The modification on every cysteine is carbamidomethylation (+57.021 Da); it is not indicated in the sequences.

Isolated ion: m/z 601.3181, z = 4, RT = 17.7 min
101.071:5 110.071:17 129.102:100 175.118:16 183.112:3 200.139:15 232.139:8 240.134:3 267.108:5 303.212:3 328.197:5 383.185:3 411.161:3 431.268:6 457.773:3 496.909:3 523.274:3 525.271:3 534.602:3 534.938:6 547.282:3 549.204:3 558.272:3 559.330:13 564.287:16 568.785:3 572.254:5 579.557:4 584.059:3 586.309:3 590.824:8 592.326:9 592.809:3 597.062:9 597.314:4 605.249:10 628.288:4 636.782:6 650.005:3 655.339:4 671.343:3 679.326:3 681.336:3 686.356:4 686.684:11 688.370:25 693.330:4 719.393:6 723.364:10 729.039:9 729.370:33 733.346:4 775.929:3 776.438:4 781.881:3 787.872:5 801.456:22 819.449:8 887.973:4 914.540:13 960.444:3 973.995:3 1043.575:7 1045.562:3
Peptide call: AKQQGDHSLKEHELLEQQKR (99%)
Elemental formula: C101H168N34O34 | Calculated mass: 2401.2462 Da | Precursor error: -1.2 ppm | Matched intensity: 46% | Bond coverage: 17 of 19 | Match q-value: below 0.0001 | Source protein: Splicing factor 3B subunit 2 (SF3B2, Q13435) | Location: 164-183 | Organism: Homo sapiens
Labelled peaks: 175.118 -> y1 | 303.212 -> y2 | 431.268 -> y3 | 559.330 -> y4 | 688.370 -> y5 | 801.456 -> y6 | 914.540 -> y7 | 457.773 -> y7^2 | 1043.575 -> y8 | 590.824 -> y9^2 | 655.339 -> y10^2 | 719.393 -> y11^2 | 775.929 -> y12^2 | 819.449 -> y13^2 | 887.973 -> y14^2 | 592.326 -> y14^3 | 973.995 -> y16^2 | 200.139 -> b2 | 328.197 -> b3 | 383.185 -> b7^2 | 496.909 -> b13^3 | 534.602 -> b14^3 | 671.343 -> y5-NH3 | 183.112 -> b2-NH3 | 597.062 -> p-NH3^4 | 267.108 -> internal EH | 101.071 -> Imm-Q | 110.071 -> Imm-H | 534.938 -> b14^3+i | 597.314 -> p-NH3^4+i | 776.438 -> y12^2+i

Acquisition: The sample originates from Homo sapiens. The sample: treatment: untreated. The protease used was trypsin. The instrument in this experiment was Orbitrap Exploris 240; ions were fragmented by HCD.